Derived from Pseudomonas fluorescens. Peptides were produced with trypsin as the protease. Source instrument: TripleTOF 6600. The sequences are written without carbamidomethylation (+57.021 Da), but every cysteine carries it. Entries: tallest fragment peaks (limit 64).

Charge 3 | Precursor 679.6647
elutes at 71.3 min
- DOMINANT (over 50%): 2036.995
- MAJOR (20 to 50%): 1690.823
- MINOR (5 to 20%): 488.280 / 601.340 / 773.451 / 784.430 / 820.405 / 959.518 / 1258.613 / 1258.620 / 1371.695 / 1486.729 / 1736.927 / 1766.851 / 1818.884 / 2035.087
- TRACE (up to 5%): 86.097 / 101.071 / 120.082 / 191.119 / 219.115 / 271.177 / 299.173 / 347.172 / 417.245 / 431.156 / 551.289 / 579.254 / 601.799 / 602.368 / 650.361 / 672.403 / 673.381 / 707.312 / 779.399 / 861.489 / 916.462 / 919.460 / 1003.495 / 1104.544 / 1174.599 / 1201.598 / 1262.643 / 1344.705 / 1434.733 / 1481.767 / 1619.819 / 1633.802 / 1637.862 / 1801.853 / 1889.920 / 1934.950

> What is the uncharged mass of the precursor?
2035.972 Da, from (m/z − 1.00728) × 3.

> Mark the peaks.
86.097: immonium L/I; 101.071: immonium Q; 120.082: immonium F; 191.119: a2; 219.115: b2; 347.172: b3; 551.289: y5; 650.361: y6; 779.399: y7; 916.462: y8; 1003.495: y9; 1104.544: y10; 1201.598: y11; 1258.620: y12; 1371.695: y13; 1486.729: y14; 1633.802: y15; 1690.823: y16; 1801.853: y17-NH3; 1818.884: y17; 1889.920: y18; 2036.995: parent

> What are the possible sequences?
  FAQGFDLGPTSHEVGVGYR | 0.99

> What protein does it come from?
TonB-dependent receptor family protein (J7E47_14385, A0A944DHM2), residues 429 to 447; the same sequence is also encoded elsewhere (other genes: 13).